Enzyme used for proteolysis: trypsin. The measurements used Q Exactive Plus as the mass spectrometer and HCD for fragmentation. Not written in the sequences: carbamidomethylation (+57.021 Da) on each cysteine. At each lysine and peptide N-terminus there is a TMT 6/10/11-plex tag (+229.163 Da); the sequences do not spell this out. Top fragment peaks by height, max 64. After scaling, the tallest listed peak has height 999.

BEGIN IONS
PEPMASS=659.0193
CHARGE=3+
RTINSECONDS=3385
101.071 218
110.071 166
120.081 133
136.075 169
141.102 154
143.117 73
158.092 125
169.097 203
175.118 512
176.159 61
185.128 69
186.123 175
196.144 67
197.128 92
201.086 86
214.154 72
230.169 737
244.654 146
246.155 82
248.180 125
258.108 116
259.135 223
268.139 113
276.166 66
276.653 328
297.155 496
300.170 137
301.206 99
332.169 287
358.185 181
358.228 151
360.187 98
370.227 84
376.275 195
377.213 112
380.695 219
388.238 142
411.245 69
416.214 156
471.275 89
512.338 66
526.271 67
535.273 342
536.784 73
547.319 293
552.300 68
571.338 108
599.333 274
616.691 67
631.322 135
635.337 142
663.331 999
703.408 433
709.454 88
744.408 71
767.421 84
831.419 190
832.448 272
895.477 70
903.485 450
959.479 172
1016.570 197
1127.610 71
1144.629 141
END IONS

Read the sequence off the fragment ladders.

Precursor (3+) at m/z 659.0193: neutral mass 1974.036 Da.

Stepping through the y ions from the C-terminus, beginning from water plus a proton (19.018):
y1 175.118: +156.100 = R
y2 276.166: +101.048 = T
y3 377.213: +101.047 = T
y5 547.319: +170.106 = perhaps A + V, or G + L/I (order unknown)
y? 703.408: +156.089 = perhaps R, or G + V (order unknown)
y? 832.448: +129.040 = E
y? 903.485: +71.037 = A
y? 1016.570: +113.085 = L/I
y? 1144.629: +128.059 = Q
Difference between MH+ and the last y ion: 830.41 = unidentified residues

Beginning at a proton (1.007), read the b ions from the N-terminus:
b1 301.206: +300.199 = A with the terminal +229.16
b2 388.238: +87.032 = S
b3 535.273: +147.035 = M(+15.99)
b4 663.331: +128.058 = Q
b6 831.419: +168.088 = perhaps A + P (order unknown)
b7 959.479: +128.060 = Q

Putting the steps together: ASM[Oxidation]Q[gap 168.088]QLAE[gap 156.089][gap 170.106]TTR. This is not a full sequence. Leu and Ile weigh the same, so both are written L.

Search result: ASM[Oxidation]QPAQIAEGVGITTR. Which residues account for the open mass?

Gap 168.088 -> PA (168.090)
Gap 156.089 -> GV (156.090)
Gap 170.106 -> GI (170.106)
The whole peptide comes to 1974.041 Da, against 1974.036 measured.

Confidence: 0.99
Fragment matches: b4 (663.331), intact tag (230.169), y1 (175.118), QPA internal (297.155), y9 (903.485), y7 (703.408), b3 (535.273), y5 (547.319), y12-H2O²⁺ (599.333), y8 (832.448), immonium Q (101.071), PA internal (169.097), y10 (1016.570), b6 (831.419), b7 (959.479), PA-CO internal (141.102), b2 (388.238), a4 (635.337), y11 (1144.629), y1-NH3 (158.092), AEG internal (258.108), y3 (377.213), b1 (301.206), y3-NH3 (360.187), b3-CH4SO (471.275), AE internal (201.086), b2-H2O (370.227), b6-CH4SO (767.421), y11-NH3 (1127.610), b7-CH4SO (895.477), IA internal (185.128), y2 (276.166)